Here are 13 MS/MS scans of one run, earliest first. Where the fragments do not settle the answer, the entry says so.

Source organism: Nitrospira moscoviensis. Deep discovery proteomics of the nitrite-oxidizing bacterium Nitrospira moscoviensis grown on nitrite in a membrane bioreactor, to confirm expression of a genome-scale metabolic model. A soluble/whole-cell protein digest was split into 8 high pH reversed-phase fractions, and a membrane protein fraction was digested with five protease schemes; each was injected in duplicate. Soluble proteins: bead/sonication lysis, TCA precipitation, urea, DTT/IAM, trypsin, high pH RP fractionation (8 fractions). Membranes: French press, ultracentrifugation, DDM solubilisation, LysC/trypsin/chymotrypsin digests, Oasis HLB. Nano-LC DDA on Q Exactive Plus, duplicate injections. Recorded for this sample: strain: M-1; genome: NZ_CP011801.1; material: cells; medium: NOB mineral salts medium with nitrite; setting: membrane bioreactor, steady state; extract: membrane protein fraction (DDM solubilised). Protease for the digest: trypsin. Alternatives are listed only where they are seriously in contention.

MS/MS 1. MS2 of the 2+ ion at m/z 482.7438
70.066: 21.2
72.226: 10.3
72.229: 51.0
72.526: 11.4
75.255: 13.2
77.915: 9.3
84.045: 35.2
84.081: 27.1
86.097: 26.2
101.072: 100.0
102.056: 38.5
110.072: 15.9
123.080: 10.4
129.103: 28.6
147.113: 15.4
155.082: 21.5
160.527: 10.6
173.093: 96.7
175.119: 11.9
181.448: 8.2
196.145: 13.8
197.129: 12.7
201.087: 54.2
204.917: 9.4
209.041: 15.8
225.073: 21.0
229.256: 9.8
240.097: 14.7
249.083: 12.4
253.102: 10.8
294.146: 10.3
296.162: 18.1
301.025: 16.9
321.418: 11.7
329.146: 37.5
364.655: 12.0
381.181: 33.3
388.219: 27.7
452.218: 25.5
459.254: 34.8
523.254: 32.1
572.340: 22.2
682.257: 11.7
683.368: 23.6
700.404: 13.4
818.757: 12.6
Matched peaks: 147.113 [y1 +K], 294.146 [y2 +M(+15.99)], 381.181 [y3 +S], 452.218 [y4 +A], 523.254 [y5 +A], 201.087 [b2 +AE], 329.146 [b3 +Q], 129.103 [y1-H2O], 388.219 [y4-CH4SO], 459.254 [y5-CH4SO], 572.340 [y6-CH4SO], 700.404 [y7-CH4SO], 173.093 [a2], 84.045 [imm. E-H2O], 84.081 [imm. K-NH3], 86.097 [imm. L/I], 101.072 [imm. Q], 102.056 [imm. E]
Best candidate: AEQLAASM(+15.99)K (99%)
Precursor mass error: +3.6 ppm
Bonds covered: 7 of 8
Protein: DUF4398 domain-containing protein (NITMOv2_0279, A0A0K2G6Y9)
Protein positions: 82-90
Protein's organism: Nitrospira moscoviensis

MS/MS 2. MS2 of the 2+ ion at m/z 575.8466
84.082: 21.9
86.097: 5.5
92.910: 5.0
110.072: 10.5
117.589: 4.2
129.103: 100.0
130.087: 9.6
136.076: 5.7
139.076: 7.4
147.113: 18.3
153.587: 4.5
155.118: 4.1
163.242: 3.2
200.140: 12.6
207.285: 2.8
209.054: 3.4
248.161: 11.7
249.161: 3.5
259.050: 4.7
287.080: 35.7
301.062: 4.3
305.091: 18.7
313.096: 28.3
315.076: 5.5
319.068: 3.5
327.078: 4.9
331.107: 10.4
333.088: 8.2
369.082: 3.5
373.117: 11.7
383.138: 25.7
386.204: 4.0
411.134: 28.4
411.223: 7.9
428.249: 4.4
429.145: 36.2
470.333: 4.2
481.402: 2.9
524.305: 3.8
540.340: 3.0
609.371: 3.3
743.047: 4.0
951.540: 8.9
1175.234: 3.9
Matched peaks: 147.113 [y1 +K], 248.161 [y2 +T], 411.223 [y3 +Y], 524.305 [y4 +I], 951.540 [y8], 200.140 [b2 +AK], 386.204 [b4 +AD], 129.103 [y1-H2O], 130.087 [y1-NH3], 609.371 [b6-H2O], 84.082 [imm. K-NH3], 86.097 [imm. L/I], 136.076 [imm. Y]
Best candidate: AKADKIIYTK (99%)
Precursor mass error: +2.5 ppm
Bonds covered: 6 of 9
Protein: Isocitrate dehydrogenase [NADP] (idh, A0A0K2G8E9)
Protein positions: 2-11
Protein's organism: Nitrospira moscoviensis

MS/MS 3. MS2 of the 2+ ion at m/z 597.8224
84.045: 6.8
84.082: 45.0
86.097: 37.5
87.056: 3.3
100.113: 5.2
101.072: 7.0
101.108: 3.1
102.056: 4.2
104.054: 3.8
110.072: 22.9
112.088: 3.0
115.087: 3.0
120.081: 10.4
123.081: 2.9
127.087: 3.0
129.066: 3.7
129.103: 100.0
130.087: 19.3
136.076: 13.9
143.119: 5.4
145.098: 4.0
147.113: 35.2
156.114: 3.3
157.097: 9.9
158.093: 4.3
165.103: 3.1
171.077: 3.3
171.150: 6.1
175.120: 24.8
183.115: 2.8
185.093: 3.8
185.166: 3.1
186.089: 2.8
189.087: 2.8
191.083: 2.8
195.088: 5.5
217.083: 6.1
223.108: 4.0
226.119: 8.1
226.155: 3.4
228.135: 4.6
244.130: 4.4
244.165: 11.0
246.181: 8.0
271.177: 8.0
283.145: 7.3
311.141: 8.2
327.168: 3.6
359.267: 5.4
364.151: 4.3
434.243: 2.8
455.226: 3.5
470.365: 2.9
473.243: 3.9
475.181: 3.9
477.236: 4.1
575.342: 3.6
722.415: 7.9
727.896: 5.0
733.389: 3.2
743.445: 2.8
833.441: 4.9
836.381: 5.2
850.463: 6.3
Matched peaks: 147.113 [y1 +K], 246.181 [y2 +V], 359.267 [y3 +L], 575.342 [y5 +TD], 722.415 [y6 +F], 850.463 [y7 +Q], 217.083 [b2 +TD], 473.243 [b4 +KQ], 836.381 [b7 +FTD], 129.103 [y1-H2O], 130.087 [y1-NH3], 833.441 [y7-NH3], 327.168 [b3-H2O], 455.226 [b4-H2O], 189.087 [a2], 364.151 [internal-FTD], 477.236 [internal-FTDL], 84.045 [imm. Q-NH3], 84.082 [imm. K-NH3], 86.097 [imm. L/I], 101.072 [imm. Q], 101.108 [imm. K], 120.081 [imm. F]
Best candidate: TDKQFTDLVK (99%)
Precursor mass error: +0.9 ppm
Bonds covered: 7 of 9
Protein: Putative TrmH family tRNA/rRNA methyltransferase YacO (yacO, A0A0K2GJM8)
Protein positions: 38-47
Protein's organism: Nitrospira moscoviensis

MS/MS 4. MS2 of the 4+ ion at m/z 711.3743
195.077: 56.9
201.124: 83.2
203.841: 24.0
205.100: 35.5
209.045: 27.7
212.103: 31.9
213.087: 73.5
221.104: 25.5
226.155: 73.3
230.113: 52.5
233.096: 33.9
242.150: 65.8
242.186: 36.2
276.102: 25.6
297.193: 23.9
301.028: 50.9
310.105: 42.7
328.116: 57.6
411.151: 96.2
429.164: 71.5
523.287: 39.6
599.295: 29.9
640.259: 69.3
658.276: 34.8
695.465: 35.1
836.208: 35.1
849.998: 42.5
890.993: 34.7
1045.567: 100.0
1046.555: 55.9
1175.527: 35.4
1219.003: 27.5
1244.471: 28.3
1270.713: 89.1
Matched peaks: 1045.567 [y9], 523.287 [y9 2+], 1270.713 [y11 +PK], 328.116 [b3 +(-17.03)-QSE], 429.164 [b4 +T], 658.276 [b6 +QT], 310.105 [b3-H2O], 411.151 [b4-H2O], 640.259 [b6-H2O], 297.193 [internal-KPA]
Best candidate: (-17.03)-QSETQTVLQM(+15.99)ADLKPKPATEESKKR (60%); else other (40%)

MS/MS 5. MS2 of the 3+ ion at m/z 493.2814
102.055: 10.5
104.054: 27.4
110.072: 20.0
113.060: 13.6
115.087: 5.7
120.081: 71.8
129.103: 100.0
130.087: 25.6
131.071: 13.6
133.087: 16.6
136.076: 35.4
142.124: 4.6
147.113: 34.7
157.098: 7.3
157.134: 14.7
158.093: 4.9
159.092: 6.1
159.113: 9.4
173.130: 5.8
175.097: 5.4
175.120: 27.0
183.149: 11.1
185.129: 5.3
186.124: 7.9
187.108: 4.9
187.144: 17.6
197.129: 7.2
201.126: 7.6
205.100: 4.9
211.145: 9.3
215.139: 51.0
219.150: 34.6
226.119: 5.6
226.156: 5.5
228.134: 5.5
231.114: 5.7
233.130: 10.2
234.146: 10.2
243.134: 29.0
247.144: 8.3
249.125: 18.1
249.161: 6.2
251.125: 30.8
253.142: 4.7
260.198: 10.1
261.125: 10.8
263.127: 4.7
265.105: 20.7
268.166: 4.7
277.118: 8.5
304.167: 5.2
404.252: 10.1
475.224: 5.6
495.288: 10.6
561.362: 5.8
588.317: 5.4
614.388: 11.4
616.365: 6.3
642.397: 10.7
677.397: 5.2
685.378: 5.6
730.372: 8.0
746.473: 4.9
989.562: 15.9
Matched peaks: 147.113 [y1 +K], 260.198 [y2 +L], 561.362 [y5 +TTV], 746.473 [y7 +GK], 989.562 [y10 +GAD], 495.288 [y10 2+], 243.134 [b2 +IE], 129.103 [y1-H2O], 130.087 [y1-NH3], 215.139 [a2], 228.134 [internal-VGA], 304.167 [internal-FVG], 102.055 [imm. E], 120.081 [imm. F]
Best candidate: IEFVGADGKTTVLK (90%)
Precursor mass error: +2.4 ppm
Bonds covered: 6 of 13
Protein: Isocitrate dehydrogenase [NADP] (idh, A0A0K2G8E9)
Protein positions: 199-212
Protein's organism: Nitrospira moscoviensis

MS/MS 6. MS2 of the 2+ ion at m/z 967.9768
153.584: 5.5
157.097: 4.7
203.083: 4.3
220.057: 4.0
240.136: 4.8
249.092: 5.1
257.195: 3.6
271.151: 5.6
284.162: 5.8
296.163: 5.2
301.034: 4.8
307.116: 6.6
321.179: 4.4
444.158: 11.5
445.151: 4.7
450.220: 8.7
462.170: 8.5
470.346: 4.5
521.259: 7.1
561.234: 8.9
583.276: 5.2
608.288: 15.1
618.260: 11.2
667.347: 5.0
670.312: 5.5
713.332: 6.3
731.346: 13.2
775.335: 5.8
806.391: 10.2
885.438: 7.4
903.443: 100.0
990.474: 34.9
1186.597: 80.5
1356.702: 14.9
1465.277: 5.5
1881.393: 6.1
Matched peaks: 321.179 [y3 +SSK], 450.220 [y4 +E], 521.259 [y5 +A], 608.288 [y6 +S], 806.391 [y8 +PT], 903.443 [y9 +P], 990.474 [y10 +S], 1186.597 [y12 +PV], 1356.702 [y14 +GL], 885.438 [y9-H2O], 462.170 [b5-H2O], 561.234 [b6-H2O], 618.260 [b7-H2O], 731.346 [b8-H2O], 157.097 [internal-GV], 249.092 [internal-M(+15.99)T], 284.162 [internal-PVS], 296.163 [internal-PPT], 583.276 [internal-PPTSAE]
Best candidate: SSM(+15.99)TGVGLPVSPPTSAESSK (90%)
Precursor mass error: +4.5 ppm
Bonds covered: 9 of 19
Protein: Uncharacterized protein (NITMOv2_4135, A0A0K2GIS9)
Protein positions: 130-149
Protein's organism: Nitrospira moscoviensis

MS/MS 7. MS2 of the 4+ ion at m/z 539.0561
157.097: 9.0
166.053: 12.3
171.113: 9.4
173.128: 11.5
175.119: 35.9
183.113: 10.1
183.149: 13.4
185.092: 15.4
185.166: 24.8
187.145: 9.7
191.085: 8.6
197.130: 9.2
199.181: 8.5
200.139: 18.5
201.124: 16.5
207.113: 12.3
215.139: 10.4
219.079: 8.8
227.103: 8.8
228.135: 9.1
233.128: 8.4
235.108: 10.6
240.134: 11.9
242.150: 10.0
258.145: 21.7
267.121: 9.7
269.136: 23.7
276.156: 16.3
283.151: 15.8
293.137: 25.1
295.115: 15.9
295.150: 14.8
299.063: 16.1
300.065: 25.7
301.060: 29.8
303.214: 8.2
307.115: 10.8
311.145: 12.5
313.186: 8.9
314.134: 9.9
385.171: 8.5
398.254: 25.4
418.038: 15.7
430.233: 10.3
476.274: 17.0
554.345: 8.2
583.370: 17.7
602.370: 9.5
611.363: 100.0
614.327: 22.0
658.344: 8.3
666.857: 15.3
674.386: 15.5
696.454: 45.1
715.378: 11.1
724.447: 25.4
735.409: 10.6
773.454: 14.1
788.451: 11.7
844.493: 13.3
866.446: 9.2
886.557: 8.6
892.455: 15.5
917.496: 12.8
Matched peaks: 276.156 [y2 +EK], 476.274 [y4 +SL], 788.451 [y7 +AQI], 917.496 [y8 +E], 666.857 [y12 2+], 715.378 [y13 2+ +P], 398.254 [b3 +RLQ], 554.345 [b5 +VG], 611.363 [b6 +G], 724.447 [b7 +L], 258.145 [y2-H2O], 614.327 [y11-H2O 2+], 658.344 [y12-NH3 2+], 583.370 [a6], 696.454 [a7], 228.135 [internal-GGL], 313.186 [internal-AQI], 314.134 [internal-PSE], 385.171 [internal-PSEA]
Best candidate: RLQVGGLPSEAKEAQISLEK (90%)
Precursor mass error: +4.7 ppm
Bonds covered: 9 of 19
Protein: ATP synthase epsilon chain (atpC, A0A0K2G708)
Protein positions: 104-123
Protein's organism: Nitrospira moscoviensis

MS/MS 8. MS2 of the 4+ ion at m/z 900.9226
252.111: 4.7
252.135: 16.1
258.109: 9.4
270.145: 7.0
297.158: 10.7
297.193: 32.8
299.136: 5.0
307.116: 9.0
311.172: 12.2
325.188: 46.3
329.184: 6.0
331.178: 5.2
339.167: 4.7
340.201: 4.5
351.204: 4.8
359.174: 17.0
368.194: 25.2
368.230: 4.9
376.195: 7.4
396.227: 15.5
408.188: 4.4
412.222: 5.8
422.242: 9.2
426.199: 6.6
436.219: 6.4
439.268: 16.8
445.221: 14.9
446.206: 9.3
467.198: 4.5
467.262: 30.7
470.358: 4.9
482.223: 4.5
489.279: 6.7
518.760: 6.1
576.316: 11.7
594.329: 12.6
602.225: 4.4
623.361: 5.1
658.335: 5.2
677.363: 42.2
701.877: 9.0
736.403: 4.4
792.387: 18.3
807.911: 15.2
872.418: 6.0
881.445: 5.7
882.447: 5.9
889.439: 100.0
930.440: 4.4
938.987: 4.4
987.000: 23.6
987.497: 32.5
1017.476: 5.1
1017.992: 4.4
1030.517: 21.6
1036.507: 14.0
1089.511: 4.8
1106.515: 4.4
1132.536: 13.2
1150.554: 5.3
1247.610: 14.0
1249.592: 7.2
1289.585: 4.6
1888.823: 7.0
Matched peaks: 376.195 [y3 +SNR], 489.279 [y4 +L], 576.316 [y5 +S], 677.363 [y6 +T], 792.387 [y7 +D], 889.439 [y8 +P], 445.221 [y8 2+], 1036.507 [y9 +F], 518.760 [y9 2+], 1150.554 [y10 +N], 1247.610 [y11 +P], 1132.536 [y22 2+], 297.158 [b4], 368.194 [b5 +A], 467.262 [b6 +V], 736.403 [b9 +PTA], 359.174 [y3-NH3], 872.418 [y8-NH3], 436.219 [y8-H2O 2+], 1289.585 [y25-H2O 2+], 987.497 [b12-H2O], 340.201 [a5], 439.268 [a6], 252.135 [internal-PTA-H2O], 258.109 [internal-EAG], 270.145 [internal-PTA], 299.136 [internal-SPN], 325.188 [internal-PGAV], 422.242 [internal-PGAVP], 446.206 [internal-SPNF], 482.223 [internal-PTAPD], 602.225 [internal-PDGM(+15.99)NA]
Best candidate: AAPGAVPTAPDGM(+15.99)NASGSEGREAGVSPNFPDTSLSNR (90%)
Precursor mass error: +1.8 ppm
Bonds covered: 14 of 36
Protein: Peptidoglycan-associated protein (pal, A0A0K2GHI3)
Protein positions: 46-82
Protein's organism: Nitrospira moscoviensis

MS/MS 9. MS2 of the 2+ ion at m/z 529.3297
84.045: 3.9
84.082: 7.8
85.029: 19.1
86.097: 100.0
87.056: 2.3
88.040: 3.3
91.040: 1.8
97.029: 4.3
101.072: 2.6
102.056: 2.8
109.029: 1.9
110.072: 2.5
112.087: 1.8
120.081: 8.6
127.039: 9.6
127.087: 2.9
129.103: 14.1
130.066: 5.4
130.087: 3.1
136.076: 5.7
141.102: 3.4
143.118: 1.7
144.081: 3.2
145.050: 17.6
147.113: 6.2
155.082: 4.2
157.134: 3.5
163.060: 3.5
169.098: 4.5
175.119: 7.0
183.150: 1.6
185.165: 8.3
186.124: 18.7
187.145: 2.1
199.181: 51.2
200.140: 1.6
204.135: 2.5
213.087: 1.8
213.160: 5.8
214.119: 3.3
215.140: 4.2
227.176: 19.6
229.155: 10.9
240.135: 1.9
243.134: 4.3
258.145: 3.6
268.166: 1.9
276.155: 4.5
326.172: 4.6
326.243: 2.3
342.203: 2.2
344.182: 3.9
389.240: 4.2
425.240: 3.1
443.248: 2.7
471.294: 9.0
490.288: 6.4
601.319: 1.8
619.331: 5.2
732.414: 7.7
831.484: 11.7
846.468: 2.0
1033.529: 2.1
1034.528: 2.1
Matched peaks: 147.113 [y1 +K], 276.155 [y2 +E], 389.240 [y3 +L], 490.288 [y4 +T], 619.331 [y5 +E], 732.414 [y6 +L], 831.484 [y7 +V], 227.176 [b2 +LI], 326.243 [b3 +V], 129.103 [y1-H2O], 130.087 [y1-NH3], 258.145 [y2-H2O], 601.319 [y5-H2O], 199.181 [a2], 185.165 [internal-IV-CO], 187.145 [internal-TL-CO], 213.160 [internal-IV], 215.140 [internal-TL], 243.134 [internal-LE], 326.172 [internal-LET-H2O], 342.203 [internal-VLE], 344.182 [internal-LET], 443.248 [internal-VLET], 84.045 [imm. E-H2O], 84.082 [imm. K-NH3], 86.097 [imm. L/I], 102.056 [imm. E]
Best candidate: LIVLETLEK (99%)
Precursor mass error: +1.7 ppm
Bonds covered: 7 of 8
Protein: HEAT repeat domain-containing protein (NITMOv2_4500, A0A0K2GJ22)
Protein positions: 404-412
Protein's organism: Nitrospira moscoviensis

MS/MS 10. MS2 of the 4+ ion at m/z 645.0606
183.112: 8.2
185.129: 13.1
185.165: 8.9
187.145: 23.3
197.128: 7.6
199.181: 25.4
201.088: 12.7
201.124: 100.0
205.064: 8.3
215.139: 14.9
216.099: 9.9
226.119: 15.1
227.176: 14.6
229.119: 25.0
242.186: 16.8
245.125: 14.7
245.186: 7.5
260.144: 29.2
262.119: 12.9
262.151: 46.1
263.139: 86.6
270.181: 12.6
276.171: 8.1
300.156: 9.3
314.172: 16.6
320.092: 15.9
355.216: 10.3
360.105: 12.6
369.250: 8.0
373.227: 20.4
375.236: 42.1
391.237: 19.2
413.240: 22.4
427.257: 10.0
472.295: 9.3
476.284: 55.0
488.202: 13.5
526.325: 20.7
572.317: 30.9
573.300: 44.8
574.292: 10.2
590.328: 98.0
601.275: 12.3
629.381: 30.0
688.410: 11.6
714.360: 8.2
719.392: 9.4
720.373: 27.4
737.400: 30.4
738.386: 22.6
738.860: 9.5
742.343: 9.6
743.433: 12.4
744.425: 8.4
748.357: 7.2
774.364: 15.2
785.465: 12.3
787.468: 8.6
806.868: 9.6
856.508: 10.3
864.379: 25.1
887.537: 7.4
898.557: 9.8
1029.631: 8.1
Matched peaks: 262.151 [y2 +SR], 375.236 [y3 +I], 476.284 [y4 +T], 590.328 [y5 +N], 737.400 [y6 +F], 229.119 [b2 +DL], 774.364 [b7], 742.343 [b13 2+], 806.868 [b14 2+ +E], 864.379 [b15 2+ +D], 245.125 [y2-NH3], 572.317 [y5-H2O], 573.300 [y5-NH3], 719.392 [y6-H2O], 720.373 [y6-NH3], 201.124 [a2], 187.145 [internal-TI-CO], 197.128 [internal-TI-H2O], 215.139 [internal-TI], 216.099 [internal-NT], 262.119 [internal-FN], 276.171 [internal-FK], 360.105 [internal-DED], 488.202 [internal-KDED]
Best candidate: DLSNKSEMSTFKDEDIFNTISR (90%)
Precursor mass error: +2.7 ppm
Bonds covered: 10 of 21
Protein: Putative dihem cytochrome c (NITMOv2_0741, A0A0K2G990)
Protein positions: 68-89
Protein's organism: Nitrospira moscoviensis

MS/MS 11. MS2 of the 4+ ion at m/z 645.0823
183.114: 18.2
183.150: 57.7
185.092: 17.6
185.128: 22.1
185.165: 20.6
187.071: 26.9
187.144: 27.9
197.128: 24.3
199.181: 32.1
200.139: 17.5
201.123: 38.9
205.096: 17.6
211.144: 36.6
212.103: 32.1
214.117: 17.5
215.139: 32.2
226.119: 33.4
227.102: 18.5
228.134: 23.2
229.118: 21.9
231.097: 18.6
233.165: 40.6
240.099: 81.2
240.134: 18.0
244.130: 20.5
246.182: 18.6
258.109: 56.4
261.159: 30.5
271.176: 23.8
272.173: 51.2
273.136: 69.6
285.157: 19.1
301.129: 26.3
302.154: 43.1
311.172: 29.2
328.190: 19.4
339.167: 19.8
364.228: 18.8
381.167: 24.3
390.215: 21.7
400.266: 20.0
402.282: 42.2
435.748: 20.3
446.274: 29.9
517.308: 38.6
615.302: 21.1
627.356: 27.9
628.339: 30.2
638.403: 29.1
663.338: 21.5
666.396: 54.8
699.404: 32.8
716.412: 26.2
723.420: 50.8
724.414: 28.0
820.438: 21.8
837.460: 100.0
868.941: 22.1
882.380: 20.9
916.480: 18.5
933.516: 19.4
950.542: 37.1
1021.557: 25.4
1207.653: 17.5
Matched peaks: 246.182 [y2 +VK], 402.282 [y3 +R], 666.396 [y5 +TY], 723.420 [y6 +G], 837.460 [y7 +N], 950.542 [y8 +L], 1207.653 [y11 +DAA], 258.109 [b2 +EQ], 820.438 [y7-NH3], 933.516 [y8-NH3], 240.099 [b2-H2O], 339.167 [b3-H2O], 882.380 [b7-H2O], 285.157 [internal-QVG], 381.167 [internal-GWH]
Best candidate: EQVGWHYVNSGIDAALNGTYRVK (90%)
Precursor mass error: +8.9 ppm
Bonds covered: 8 of 22
Protein: Putative Nitrite oxidoreductase, alpha subunit (NITMOv2_4538, A0A0K2GJY5)
Protein positions: 448-470
Protein's organism: Nitrospira moscoviensis

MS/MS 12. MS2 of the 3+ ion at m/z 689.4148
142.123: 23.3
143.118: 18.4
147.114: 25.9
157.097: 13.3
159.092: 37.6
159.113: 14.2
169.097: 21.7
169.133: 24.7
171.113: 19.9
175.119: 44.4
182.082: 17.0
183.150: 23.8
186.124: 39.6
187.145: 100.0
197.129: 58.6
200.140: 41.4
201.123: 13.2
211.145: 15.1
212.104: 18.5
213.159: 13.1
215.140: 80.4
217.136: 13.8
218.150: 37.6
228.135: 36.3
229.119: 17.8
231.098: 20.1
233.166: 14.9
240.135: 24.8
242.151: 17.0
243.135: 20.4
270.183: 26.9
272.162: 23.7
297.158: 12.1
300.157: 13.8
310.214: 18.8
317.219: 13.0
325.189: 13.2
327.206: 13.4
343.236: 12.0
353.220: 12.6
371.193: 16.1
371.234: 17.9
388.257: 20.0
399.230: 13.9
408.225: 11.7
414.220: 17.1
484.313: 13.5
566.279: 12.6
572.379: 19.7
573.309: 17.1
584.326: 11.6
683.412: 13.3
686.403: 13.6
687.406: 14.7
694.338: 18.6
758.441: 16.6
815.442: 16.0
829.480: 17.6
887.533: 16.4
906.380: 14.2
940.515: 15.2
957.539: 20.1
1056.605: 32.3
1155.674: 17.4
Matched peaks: 147.114 [y1 +K], 218.150 [y2 +A], 317.219 [y3 +V], 159.113 [y3 2+], 388.257 [y4 +A], 572.379 [y6 +LA], 687.406 [y7 +D], 758.441 [y8 +A], 829.480 [y9 +A], 957.539 [y10 +Q], 1056.605 [y11 +V], 1155.674 [y12 +V], 215.140 [b2 +IT], 484.313 [b5 +IGV], 200.140 [y2-H2O], 201.123 [y2-NH3], 371.234 [y4-NH3], 940.515 [y10-NH3], 197.129 [b2-H2O], 310.214 [b3-H2O], 187.145 [a2], 683.412 [precursor-H2O 3+], 143.118 [internal-IG-CO], 157.097 [internal-GV], 171.113 [internal-IG], 186.124 [internal-GK], 213.159 [internal-VL], 228.135 [internal-VQ], 229.119 [internal-DL], 242.151 [internal-AAV], 243.135 [internal-LE], 270.183 [internal-IGV], 272.162 [internal-TIG], 300.157 [internal-LEG], 327.206 [internal-VVQ], 371.193 [internal-AADL]
Best candidate: ITIGVLEGKVVQAADLAAVAK (99%)
Precursor mass error: +3.8 ppm
Bonds covered: 13 of 20
Protein: Multifunctional fusion protein (rplJL, A0A0K2G9H7)
Protein positions: 109-129
Protein's organism: Nitrospira moscoviensis

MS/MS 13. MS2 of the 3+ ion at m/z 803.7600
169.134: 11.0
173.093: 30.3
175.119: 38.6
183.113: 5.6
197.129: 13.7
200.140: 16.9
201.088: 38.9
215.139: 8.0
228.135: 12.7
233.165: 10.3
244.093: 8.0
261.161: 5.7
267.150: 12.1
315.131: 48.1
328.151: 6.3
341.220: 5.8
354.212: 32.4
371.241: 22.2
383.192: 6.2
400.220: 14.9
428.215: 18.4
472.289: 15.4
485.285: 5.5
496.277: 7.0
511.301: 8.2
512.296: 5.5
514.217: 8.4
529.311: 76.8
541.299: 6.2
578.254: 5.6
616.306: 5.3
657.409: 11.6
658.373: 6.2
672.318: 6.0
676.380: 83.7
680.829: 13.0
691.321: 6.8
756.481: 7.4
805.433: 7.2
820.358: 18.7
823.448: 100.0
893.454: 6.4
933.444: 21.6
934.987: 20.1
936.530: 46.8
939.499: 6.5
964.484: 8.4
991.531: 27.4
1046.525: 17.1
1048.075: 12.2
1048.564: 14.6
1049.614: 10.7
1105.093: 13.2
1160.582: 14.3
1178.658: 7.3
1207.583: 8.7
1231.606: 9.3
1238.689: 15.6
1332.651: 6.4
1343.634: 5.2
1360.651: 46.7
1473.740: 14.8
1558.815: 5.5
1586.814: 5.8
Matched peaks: 175.119 [y1 +R], 371.241 [y3 +PV], 472.289 [y4 +T], 529.311 [y5 +G], 676.380 [y6 +F], 823.448 [y7 +F], 936.530 [y8 +L], 1049.614 [y9 +I], 1178.658 [y10 +E], 934.987 [y15 2+], 991.531 [y16 2+ +L], 1048.075 [y17 2+ +L], 1105.093 [y18 2+ +N], 201.088 [b2 +AE], 315.131 [b3 +N], 428.215 [b4 +L], 541.299 [b5 +L], 939.499 [b8 +NQR], 1231.606 [b10 +YE], 616.306 [b10 2+], 1360.651 [b11 +E], 680.829 [b11 2+], 1473.740 [b12 +I], 1586.814 [b13 +L], 354.212 [y3-NH3], 228.135 [y4-NH3 2+], 511.301 [y5-H2O], 658.373 [y6-H2O], 805.433 [y7-H2O], 1343.634 [b11-NH3], 672.318 [b11-NH3 2+], 173.093 [a2], 400.220 [a4], 1332.651 [a11], 169.134 [internal-PV-CO], 197.129 [internal-PV], 233.165 [internal-LF-CO], 244.093 [internal-EN], 261.161 [internal-LF], 341.220 [internal-NLL], 512.296 [internal-LNQR], 578.254 [internal-RYEE]
Best candidate: AENLLNQRYEEILFFGTPVR (99%)
Precursor mass error: +3.9 ppm
Bonds covered: 14 of 19
Protein: Putative Vitamin B12 transporter BtuB (NITMOv2_1830, A0A0K2GBC1)
Protein positions: 645-664
Protein's organism: Nitrospira moscoviensis